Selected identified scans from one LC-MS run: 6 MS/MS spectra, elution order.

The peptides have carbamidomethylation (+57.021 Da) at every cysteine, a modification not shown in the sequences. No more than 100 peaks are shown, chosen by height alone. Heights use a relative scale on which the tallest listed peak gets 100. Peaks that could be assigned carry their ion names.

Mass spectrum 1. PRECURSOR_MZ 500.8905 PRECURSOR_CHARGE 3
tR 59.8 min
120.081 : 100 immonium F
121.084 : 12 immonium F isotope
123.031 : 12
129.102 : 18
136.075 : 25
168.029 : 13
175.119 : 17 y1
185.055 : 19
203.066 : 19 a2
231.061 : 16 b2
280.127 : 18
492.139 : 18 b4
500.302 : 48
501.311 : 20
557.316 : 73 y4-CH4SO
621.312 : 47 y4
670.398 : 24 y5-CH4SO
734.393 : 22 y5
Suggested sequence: DDNM(+15.99)FQIGK(+114.04)M(+15.99)R
Confidence in the match: 99%

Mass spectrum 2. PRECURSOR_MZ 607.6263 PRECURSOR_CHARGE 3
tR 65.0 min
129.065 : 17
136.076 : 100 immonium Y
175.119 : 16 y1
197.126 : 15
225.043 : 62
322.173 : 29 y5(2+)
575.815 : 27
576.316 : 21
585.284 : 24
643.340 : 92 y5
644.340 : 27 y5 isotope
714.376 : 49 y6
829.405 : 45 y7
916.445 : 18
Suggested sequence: ELK(+114.04)EQYSDAPEEIR
Confidence in the match: 90%

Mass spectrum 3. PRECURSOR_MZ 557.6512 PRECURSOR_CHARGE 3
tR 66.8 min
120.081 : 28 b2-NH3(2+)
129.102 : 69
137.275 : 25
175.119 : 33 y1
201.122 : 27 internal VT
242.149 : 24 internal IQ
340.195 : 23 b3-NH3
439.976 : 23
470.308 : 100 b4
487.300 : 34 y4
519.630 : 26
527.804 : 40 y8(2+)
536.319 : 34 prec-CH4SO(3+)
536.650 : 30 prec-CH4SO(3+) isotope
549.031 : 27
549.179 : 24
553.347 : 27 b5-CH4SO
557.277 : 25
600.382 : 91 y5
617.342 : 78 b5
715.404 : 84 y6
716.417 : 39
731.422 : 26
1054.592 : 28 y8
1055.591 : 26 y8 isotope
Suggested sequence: RVTIM(+15.99)PK(+114.04)DIQLAR
Confidence in the match: 99%

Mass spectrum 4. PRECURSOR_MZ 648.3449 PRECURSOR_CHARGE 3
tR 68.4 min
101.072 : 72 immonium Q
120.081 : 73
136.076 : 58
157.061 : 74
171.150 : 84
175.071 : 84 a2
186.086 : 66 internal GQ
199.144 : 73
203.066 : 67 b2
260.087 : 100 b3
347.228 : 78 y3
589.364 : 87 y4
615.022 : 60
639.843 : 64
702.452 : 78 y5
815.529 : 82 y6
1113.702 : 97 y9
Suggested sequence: SDGAEGQGQGQLLIK(+114.04)TVK
Confidence in the match: 90%

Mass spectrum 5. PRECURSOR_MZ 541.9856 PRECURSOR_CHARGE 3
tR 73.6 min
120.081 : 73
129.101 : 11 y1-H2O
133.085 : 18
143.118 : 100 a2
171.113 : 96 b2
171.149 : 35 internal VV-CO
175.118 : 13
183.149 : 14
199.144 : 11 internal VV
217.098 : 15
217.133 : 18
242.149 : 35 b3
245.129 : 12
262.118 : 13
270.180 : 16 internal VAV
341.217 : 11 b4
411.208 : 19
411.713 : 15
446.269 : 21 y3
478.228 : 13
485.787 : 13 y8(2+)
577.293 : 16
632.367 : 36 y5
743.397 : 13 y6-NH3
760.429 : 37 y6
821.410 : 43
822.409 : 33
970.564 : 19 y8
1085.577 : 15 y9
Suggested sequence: AVAVVVDPIQSVK(+114.04)GK
Confidence in the match: 98%

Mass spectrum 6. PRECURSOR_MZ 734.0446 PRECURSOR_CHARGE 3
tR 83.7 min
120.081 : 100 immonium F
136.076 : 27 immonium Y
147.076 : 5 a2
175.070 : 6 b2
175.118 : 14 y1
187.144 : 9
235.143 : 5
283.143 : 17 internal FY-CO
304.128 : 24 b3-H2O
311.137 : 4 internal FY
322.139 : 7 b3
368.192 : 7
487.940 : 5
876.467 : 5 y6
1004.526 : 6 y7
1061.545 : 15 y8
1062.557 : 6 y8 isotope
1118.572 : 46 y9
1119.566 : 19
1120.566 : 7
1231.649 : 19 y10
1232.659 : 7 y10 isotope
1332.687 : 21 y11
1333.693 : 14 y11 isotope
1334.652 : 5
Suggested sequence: SSFYVNGLTLGGQK(+114.04)CSVIR
Confidence in the match: 99%

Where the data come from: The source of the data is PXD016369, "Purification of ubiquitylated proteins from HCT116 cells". Species sampled: Homo sapiens. The study asks which proteins become ubiquitylated when human colon carcinoma cells are exposed to hyperosmotic stress. HCT116 cells were treated with 0.2 M sucrose for 0, 15 or 30 min in two biological replicate experiments, and di-Gly (ubiquitin remnant) peptides were profiled label-free. Sample details: strain: HCT116; material: cells; health: colon carcinoma; treatment: untreated; dose: 0 M; time: 0 min; extract: di-Gly peptide enrichment of TUBE-captured ubiquitylated proteins. Proteolysis was carried out with trypsin. Data acquired on Q Exactive.